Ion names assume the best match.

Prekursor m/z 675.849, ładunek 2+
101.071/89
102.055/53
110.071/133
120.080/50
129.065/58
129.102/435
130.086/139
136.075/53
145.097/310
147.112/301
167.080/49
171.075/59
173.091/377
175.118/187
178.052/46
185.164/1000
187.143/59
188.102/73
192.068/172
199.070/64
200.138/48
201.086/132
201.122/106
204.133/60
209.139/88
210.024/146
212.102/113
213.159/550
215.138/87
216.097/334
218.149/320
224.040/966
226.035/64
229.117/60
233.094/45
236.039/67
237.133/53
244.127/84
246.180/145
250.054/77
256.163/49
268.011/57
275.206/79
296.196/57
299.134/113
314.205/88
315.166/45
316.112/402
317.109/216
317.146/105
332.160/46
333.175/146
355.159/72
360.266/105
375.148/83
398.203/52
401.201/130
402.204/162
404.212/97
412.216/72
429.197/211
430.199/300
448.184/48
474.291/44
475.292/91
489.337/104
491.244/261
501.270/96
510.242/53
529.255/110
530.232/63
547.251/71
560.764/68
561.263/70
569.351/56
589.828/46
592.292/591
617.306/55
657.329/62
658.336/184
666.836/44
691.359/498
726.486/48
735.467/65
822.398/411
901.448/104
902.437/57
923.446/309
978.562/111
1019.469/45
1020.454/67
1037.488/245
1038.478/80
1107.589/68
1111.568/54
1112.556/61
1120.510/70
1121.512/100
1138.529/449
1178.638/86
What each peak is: 147.112 [y1 +K], 218.149 [y2 +A], 333.175 [y3 +D], 404.212 [y4 +A], 491.244 [y5 +S], 592.292 [y6 +T], 691.359 [y7 +V], 822.398 [y8 +M], 923.446 [y9 +T], 1037.488 [y10 +N], 1138.529 [y11 +T], 213.159 [b2 +VL], 314.205 [b3 +T], 129.102 [y1-H2O], 130.086 [y1-NH3], 200.138 [y2-H2O], 201.122 [y2-NH3], 315.166 [y3-H2O], 1019.469 [y10-H2O], 1020.454 [y10-NH3], 510.242 [y10-H2O²⁺], 1121.512 [y11-NH3], 560.764 [y11-H2O²⁺], 561.263 [y11-NH3²⁺], 617.306 [y12-H2O²⁺], 296.196 [b3-H2O], 185.164 [a2], 666.836 [p-H2O²⁺], 187.143 [int. LT-CO], 188.102 [int. TN-CO], 215.138 [int. LT], 216.097 [int. TN], 233.094 [int. TM], 299.134 [int. TNT-H2O], 317.146 [int. TNT], 332.160 [int. TMV], 375.148 [int. TSAD], 448.184 [int. TNTM]
Possible peptides:
#1 VLTNTMVTSADAK - 0.99
Mods: none; Molecular formula: C56H99N15O21S; Monoisotopic mass: 1349.6861 Da; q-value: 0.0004; Neutral mass: 1349.683 Da; Order not shown by the fragments: V1-L2
Probably mixed in: TAAENEFVTLKK (2+), giving 173.091 [b2], 244.127 [b3], 275.206 [y2], 489.337 [y4], 978.562 [y8], 1178.638 [y10]

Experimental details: The digestion used trypsin. What were the spectra measured on? Q Exactive HF.